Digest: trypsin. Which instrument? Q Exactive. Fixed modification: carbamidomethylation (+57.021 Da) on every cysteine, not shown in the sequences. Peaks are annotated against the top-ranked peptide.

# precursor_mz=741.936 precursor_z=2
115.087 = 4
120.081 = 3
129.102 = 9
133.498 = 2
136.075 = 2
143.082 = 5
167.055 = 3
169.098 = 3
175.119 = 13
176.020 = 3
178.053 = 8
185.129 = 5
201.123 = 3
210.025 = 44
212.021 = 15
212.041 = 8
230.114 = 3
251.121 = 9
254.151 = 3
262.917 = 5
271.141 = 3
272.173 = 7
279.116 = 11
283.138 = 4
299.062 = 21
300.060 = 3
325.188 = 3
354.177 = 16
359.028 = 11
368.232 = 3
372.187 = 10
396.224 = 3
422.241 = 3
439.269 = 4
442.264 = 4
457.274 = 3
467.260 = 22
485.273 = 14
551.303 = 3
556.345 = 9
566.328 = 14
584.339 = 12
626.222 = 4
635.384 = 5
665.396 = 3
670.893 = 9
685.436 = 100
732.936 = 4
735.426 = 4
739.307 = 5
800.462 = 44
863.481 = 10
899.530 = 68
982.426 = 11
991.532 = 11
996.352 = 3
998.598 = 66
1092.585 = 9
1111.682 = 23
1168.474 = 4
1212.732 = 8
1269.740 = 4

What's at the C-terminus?
R (arginine).

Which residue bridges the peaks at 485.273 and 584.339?
Measured gap 99.066 versus residue mass 99.068: a match to valine (V).

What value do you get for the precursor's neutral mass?
The calculation (m/z − 1.00728) × 2 returns 1481.857 Da.

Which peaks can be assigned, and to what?
175.119 y1 | 685.436 y6 | 800.462 y7 | 899.530 y8 | 998.598 y9 | 1111.682 y10 | 556.345 y10(2+) | 1212.732 y11 | 1269.740 y12 | 635.384 y12(2+) | 670.893 y13(2+) | 143.082 b2 | 271.141 b4 | 372.187 b5 | 485.273 b6 | 584.339 b7 | 354.177 b5-H2O | 467.260 b6-H2O | 566.328 b7-H2O | 665.396 b8-H2O | 115.087 a2 | 457.274 a6 | 732.936 precursor-H2O(2+) | 230.114 int(AGT)

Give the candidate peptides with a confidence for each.
AAAGTLVVDPLTAKR (99%)

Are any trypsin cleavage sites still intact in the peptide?
Count: 1. Location: after K14.

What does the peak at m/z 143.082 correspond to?
m/z 143.082 is labelled b2, which refers to the first 2 residues (AA), charge 1+.